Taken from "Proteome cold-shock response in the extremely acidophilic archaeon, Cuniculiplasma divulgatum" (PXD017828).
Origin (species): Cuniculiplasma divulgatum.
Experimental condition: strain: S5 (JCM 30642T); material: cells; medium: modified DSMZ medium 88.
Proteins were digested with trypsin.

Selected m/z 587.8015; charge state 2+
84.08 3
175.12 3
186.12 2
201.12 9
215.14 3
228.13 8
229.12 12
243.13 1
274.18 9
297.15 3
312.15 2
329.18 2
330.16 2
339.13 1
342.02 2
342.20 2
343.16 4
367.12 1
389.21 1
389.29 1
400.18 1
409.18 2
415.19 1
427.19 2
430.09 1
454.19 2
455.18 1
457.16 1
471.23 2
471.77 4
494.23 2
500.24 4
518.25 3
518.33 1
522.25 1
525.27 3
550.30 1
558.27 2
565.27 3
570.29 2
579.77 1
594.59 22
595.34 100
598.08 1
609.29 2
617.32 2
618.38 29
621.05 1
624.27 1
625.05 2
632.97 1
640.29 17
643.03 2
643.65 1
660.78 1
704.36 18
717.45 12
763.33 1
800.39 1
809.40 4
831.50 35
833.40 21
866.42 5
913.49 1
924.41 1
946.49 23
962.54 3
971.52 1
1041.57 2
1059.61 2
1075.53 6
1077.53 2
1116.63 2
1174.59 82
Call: VEIESVEDVR (99%)
Chemical formula: C49H83N13O20
Calculated mass: 1173.5877 Da
Precursor error: +0.6 ppm
Share of listed intensity explained: 38%
Neutral mass: 1173.588 Da
Fragment matches:
| m/z | ion |
|---|---|
| 175.12 | y1+ |
| 201.12 | a2+ |
| 229.12 | b2+ |
| 274.18 | y2+ |
| 342.20 | b3+ |
| 389.21 | y3+ |
| 500.24 | y4-H2O+ |
| 518.25 | y4+ |
| 558.27 | b5+ |
| 617.32 | y5+ |
| 704.36 | y6+ |
| 833.40 | y7+ |
| 946.49 | y8+ |
| 1075.53 | y9+ |
| 1174.59 | prec+ |